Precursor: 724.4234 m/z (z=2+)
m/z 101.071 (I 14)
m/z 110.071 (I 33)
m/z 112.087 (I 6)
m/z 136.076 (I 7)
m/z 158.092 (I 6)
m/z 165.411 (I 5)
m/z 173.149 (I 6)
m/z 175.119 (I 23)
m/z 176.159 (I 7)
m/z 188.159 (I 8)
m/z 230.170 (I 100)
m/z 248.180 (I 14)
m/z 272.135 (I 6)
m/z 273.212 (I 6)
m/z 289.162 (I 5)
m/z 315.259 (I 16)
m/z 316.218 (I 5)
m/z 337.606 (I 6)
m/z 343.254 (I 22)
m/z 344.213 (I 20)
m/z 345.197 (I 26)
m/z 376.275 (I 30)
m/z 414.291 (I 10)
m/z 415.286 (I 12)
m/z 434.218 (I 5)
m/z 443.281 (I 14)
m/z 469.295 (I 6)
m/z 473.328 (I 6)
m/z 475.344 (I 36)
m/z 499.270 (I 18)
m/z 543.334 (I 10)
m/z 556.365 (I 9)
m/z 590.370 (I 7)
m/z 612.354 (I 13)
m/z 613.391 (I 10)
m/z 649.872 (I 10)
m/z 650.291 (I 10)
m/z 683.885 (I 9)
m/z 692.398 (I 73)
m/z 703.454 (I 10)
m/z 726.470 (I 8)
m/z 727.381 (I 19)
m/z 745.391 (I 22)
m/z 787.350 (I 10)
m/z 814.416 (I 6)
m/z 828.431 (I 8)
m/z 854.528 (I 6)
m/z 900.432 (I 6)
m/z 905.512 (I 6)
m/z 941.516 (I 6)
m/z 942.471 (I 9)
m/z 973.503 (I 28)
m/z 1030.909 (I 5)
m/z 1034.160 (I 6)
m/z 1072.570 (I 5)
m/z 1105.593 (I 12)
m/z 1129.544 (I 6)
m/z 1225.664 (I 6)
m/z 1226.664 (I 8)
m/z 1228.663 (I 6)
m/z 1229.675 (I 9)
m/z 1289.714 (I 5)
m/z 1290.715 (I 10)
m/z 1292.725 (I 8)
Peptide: (tmt)-IAESDIDVK(tmt)
Chance of being right: 99%
Also possible: nothing close
PTMs: a TMT 6/10/11-plex tag on the N-terminus and a TMT 6/10/11-plex tag on K9
Elemental formula: C58[13C]8H112N12[15N]2O21
Calculated mass: 1446.8336 Da
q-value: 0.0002
Source protein: Pleckstrin homology domain-containing family A member 7 (Plekha7, Q3UIL6)
Residues: 683-691
Neutral mass: 1446.832 Da
Order taken from the database: S4-D5
Fragment assignments:
- 230.17: tag ion
- 315.26: a1
- 343.25: b1
- 376.28: y1
- 414.29: b2
- 475.34: y2
- 543.33: b3
- 590.37: y3
- 612.35: b4-H2O
- 703.45: y4
- 727.38: b5-H2O
- 745.39: b5
- 905.51: y6
- 973.50: b7
- 1072.57: b8
- 1105.59: y8

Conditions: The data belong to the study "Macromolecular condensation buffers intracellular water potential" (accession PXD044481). Sample from Mus musculus. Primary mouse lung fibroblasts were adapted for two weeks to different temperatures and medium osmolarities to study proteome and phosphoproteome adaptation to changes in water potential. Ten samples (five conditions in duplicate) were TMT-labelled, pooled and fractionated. Recorded for this sample: material: primary lung fibroblasts; tmt channels: control, hypoosmotic, hyperosmotic, low temperature, high temperature (duplicates) mixed in one run. The proteins had been digested by trypsin. MS instrument: Q Exactive | fragmentation: HCD.